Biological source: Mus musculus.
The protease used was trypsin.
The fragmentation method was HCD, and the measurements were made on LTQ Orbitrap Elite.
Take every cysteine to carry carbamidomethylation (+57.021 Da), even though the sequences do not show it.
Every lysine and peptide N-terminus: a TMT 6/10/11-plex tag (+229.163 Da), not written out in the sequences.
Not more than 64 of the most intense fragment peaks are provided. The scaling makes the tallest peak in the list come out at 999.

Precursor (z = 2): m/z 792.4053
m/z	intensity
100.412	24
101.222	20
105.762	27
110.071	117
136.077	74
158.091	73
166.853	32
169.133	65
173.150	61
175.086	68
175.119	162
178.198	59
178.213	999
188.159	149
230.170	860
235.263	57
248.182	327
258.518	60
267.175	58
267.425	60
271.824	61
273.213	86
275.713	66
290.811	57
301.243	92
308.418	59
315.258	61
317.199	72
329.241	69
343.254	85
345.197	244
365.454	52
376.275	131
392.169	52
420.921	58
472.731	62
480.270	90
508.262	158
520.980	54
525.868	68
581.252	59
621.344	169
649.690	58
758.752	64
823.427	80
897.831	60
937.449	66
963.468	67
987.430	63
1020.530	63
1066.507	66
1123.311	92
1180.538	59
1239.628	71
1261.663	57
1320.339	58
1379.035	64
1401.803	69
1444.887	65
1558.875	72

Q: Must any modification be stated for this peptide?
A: Yes. Modification entry: oxidation on W4.

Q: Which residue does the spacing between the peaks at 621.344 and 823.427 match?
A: gap=202.083; residue=tryptophan (W) with oxidation; residue mass=202.074

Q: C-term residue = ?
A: It is arginine (R).

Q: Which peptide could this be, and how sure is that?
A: DYIW[Oxidation]NTLNSGR - 90%

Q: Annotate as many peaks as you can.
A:
- y1+, 175.119
- y8+, 963.468
- y10+, 1239.628
- b1+, 345.197
- b2+, 508.262
- b3+, 621.344
- b4+, 823.427
- b5+, 937.449
- y1-NH3+, 158.091
- a1+, 317.199
- a2+, 480.270
- Y immonium, 136.077
- intact tag, 230.170